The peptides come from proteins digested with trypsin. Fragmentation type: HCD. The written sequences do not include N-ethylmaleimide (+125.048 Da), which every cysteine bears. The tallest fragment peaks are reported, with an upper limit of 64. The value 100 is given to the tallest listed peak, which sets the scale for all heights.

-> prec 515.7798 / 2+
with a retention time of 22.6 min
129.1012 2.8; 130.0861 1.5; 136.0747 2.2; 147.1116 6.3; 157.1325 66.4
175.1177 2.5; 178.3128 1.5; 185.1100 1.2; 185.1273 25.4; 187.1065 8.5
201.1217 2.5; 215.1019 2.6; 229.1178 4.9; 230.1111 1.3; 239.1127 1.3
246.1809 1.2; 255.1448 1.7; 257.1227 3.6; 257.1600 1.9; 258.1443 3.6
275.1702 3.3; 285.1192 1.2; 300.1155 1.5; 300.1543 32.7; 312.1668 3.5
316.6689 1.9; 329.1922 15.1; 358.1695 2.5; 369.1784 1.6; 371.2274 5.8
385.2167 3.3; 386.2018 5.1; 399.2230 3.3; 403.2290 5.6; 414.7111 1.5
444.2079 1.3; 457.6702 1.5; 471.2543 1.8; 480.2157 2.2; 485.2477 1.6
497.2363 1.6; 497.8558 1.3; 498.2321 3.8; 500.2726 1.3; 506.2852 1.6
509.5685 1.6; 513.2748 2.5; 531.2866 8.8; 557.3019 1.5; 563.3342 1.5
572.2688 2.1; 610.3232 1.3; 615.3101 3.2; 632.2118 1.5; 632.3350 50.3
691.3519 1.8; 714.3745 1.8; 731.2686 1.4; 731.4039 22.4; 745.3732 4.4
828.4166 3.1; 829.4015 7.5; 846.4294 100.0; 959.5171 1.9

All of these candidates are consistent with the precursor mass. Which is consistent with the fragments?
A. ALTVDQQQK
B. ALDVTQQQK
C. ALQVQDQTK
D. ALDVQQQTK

Final answer: B, ALDVTQQQK. The b and y ions that match come to 9 for A, 13 for B, 4 for C and 9 for D.

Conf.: 0.99
Assignments: y_1-H2O = 129.1012; y_1-NH3 = 130.0861; y_1 = 147.1116; a_2 = 157.1325; b_2 = 185.1273; int DV-CO = 187.1065; int VT = 201.1217; int DV = 215.1019; int LD = 229.1178; int TQ = 230.1111; int QQ = 257.1227; y_2-H2O = 257.1600; y_2-NH3 = 258.1443; y_2 = 275.1702; b_3 = 300.1543; y_5^2 = 316.6689; int TQQ = 358.1695; a_4 = 371.2274; y_3-H2O = 385.2167; y_3-NH3 = 386.2018; b_4 = 399.2230; y_3 = 403.2290; y_7-H2O^2 = 414.7111; int DVTQ = 444.2079; y_8-H2O^2 = 471.2543; b_5 = 500.2726; y_4-H2O = 513.2748; y_4 = 531.2866; b_6-H2O = 610.3232; y_5-NH3 = 615.3101; y_5 = 632.3350; y_6-NH3 = 714.3745; y_6 = 731.4039; y_7-H2O = 828.4166; y_7-NH3 = 829.4015; y_7 = 846.4294; y_8 = 959.5171